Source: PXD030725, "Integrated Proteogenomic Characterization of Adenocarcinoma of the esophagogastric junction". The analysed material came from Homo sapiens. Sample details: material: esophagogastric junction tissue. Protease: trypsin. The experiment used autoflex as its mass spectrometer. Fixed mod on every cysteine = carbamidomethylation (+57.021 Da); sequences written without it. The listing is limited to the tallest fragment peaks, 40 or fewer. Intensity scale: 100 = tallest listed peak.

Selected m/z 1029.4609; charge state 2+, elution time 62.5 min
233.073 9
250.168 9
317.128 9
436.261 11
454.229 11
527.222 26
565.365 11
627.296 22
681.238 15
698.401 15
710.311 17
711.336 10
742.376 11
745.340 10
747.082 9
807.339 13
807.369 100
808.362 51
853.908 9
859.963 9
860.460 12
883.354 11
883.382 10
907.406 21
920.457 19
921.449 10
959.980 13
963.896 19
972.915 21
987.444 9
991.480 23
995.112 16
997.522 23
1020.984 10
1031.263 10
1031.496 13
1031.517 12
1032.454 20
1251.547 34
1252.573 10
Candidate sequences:
- IYGSEEDLCALPYHEVY: 85%
- something else: 15%
PTMs: only the fixed ones | Theoretical neutral mass: 2056.9088 Da | Precursor error: -0.8 ppm | Bonds covered: 6 of 16 | From protein: C-type mannose receptor 2 (MRC2, Q9UBG0) | Organism: Homo sapiens | Precursor neutral mass: 2056.907 Da | Residues whose order the peaks leave open: Y2-L8, Y13-Y17
Marked peaks: 807.369 y6; 1251.547 b11; 527.222 int(PYHE); 991.480 y8; 907.406 b8; 972.915 y16^2+; 920.457 y7; 963.896 y16-H2O^2+; 710.311 y5